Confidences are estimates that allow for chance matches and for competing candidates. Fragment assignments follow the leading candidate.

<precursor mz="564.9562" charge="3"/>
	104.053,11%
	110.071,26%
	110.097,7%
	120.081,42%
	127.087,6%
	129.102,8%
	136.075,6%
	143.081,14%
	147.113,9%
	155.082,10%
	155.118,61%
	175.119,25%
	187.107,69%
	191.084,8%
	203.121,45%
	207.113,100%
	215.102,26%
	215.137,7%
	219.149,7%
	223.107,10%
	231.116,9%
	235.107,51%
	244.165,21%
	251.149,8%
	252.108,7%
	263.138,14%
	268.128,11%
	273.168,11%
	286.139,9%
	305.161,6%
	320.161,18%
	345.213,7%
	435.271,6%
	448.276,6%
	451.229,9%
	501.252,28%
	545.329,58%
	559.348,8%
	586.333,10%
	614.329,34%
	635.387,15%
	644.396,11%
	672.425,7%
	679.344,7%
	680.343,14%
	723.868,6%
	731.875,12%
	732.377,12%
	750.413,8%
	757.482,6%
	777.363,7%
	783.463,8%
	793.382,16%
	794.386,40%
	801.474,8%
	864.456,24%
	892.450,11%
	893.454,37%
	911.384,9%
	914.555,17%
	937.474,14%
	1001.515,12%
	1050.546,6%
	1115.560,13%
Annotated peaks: 104.05 immonium M; 110.07 immonium H; 120.08 immonium F; 175.12 y1; 203.12 a2; 231.12 b2; 305.16 y2-NH3; 435.27 y3; 635.39 y5; 731.88 y12^2+; 732.38 y12^2+ M+1; 750.41 y6; 864.46 y7; 1001.52 y8; 1115.56 y9
Sequence: VMSFLNHNDSIIFR
Reliability: confident, 99%
Elemental formula: C76H117N21O21S; Theoretical neutral mass: 1691.8454 Da; Precursor error: +0.8 ppm; Explained intensity: 23%; Bond coverage: 8 of 13; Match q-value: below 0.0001; Neutral mass: 1691.847 Da; Order not fixed by the main ion series: V1-M2, S3-L5, S10-I11, I12-F13

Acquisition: organism=Drosophila melanogaster. The enzyme used for digestion was trypsin. Instrument: Q Exactive; fragmentation: HCD.